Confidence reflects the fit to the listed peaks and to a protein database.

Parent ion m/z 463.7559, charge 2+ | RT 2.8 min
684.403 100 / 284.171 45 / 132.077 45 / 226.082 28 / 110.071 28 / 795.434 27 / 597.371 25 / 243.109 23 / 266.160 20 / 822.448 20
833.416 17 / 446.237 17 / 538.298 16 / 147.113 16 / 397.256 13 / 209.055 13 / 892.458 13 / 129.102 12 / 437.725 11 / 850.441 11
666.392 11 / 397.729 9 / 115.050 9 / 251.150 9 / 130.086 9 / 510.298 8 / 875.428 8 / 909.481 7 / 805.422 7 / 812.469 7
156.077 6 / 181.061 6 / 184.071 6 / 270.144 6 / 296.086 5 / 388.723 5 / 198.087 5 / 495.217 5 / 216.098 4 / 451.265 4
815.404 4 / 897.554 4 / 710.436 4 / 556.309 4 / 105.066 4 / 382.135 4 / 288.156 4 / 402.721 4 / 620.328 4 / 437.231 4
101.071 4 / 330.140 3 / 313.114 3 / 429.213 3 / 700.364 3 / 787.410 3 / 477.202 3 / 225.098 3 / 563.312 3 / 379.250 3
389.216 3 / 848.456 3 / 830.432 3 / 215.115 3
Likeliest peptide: NQSSLLHK - 0.99
PTMs: none
Chemical formula: C39H67N13O13
Calculated monoisotopic mass: 925.4981 Da
Error: -1.0 ppm
Explained intensity: 58%
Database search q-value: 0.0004
Residues whose order the peaks leave open: S4-L5
Ion assignments: immonium Q 101.071, immonium H 110.071, y1-H2O 129.102, y1-NH3 130.086, y1 147.113, internal QS-H2O 198.087, a2 215.115, internal QS 216.098, b2-H2O 225.098, b2-NH3 226.082, b2 243.109, internal LH 251.150, y2-H2O 266.160, internal SSL-H2O 270.144, y2 284.171, internal SSL 288.156, b3-NH3 313.114, b3 330.140, y3 397.256, y7-H2O++ 397.729, internal SLLH 451.265, y5 597.371, y6-H2O 666.392, y6 684.403, y7-NH3 795.434, y7 812.469

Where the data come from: Enzymatic digestion was performed using trypsin. Spectrometer: Orbitrap Fusion Lumos.